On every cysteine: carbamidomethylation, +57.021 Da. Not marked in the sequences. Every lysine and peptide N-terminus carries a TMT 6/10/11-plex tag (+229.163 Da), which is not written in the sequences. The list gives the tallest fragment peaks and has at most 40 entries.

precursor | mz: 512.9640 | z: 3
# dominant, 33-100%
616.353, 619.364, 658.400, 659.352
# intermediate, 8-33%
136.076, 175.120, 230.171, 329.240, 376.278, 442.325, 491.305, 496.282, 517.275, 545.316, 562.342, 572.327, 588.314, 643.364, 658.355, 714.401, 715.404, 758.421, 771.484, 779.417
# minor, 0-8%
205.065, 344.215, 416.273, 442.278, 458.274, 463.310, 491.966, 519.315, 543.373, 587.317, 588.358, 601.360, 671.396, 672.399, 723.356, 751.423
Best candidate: VLTDLM[+15.9949]GADK
Chance of being right: 0.99
Modified residues: oxidation on M6
Calculated monoisotopic mass: 1535.8635 Da
Bonds covered: 9 of 9
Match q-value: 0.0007
Organism: Desulfitobacterium hafniense
Assignments: int M[+15.9949]G 205.065; cleaved tag 230.171; b1 329.240; y1 376.278; b2 442.325; y2 491.305; b3 543.373; y3-NH3 545.316; y3 562.342; y4-H2O 601.360; y4 619.364; b4 658.400; b5 771.484
Another precursor seems to contribute: SVEAYVAANIDR, 3+, precursor 512.95. Ions: y1 175.120; b2 416.273; y4 517.275; y5 588.314; b4 616.353; y6 659.352; y7 758.421; b5 779.417

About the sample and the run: In terms of species, the sample is from Desulfitobacterium hafniense DCB-2. Recorded for this sample: strain: DCB-2; material: cells; extract: OFF-Gel peptide fraction; fraction: 01. Enzyme: trypsin. Run on Orbitrap Fusion Lumos, fragmented with HCD.